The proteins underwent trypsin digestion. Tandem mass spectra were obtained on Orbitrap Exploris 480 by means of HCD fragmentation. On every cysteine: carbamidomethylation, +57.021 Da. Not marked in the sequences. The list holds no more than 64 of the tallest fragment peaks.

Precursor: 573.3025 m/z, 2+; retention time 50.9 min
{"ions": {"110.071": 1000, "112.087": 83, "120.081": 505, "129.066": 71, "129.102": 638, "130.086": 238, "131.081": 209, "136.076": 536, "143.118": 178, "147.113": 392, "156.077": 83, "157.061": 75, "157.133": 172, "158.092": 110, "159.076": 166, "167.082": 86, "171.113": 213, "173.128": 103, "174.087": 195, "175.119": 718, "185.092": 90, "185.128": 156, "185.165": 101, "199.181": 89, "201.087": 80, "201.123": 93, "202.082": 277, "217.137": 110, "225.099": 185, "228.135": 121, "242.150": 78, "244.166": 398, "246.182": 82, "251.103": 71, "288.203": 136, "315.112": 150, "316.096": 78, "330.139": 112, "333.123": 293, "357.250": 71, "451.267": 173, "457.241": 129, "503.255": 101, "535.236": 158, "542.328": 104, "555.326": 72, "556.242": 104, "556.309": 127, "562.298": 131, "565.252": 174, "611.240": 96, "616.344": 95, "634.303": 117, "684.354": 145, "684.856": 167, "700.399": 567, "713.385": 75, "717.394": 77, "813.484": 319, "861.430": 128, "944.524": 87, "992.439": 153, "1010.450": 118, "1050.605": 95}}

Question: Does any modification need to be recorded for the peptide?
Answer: The answer is no.

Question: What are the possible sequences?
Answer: NSMIGTGQLPK
Confidence in the match: 0.99
Other possibilities: none found

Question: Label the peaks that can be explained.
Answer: y1-H2O (129.102) | y1-NH3 (130.086) | y1 (147.113) | a2 (174.087) | b2 (202.082) | y2 (244.166) | b3-H2O (315.112) | b3-NH3 (316.096) | b3 (333.123) | y3 (357.250) | y5 (542.328) | y7 (700.399) | y8 (813.484) | y9 (944.524)

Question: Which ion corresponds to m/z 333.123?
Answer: The peak at m/z 333.123 comes from b3, that is, the first 3 residues (NSM), charge 1+.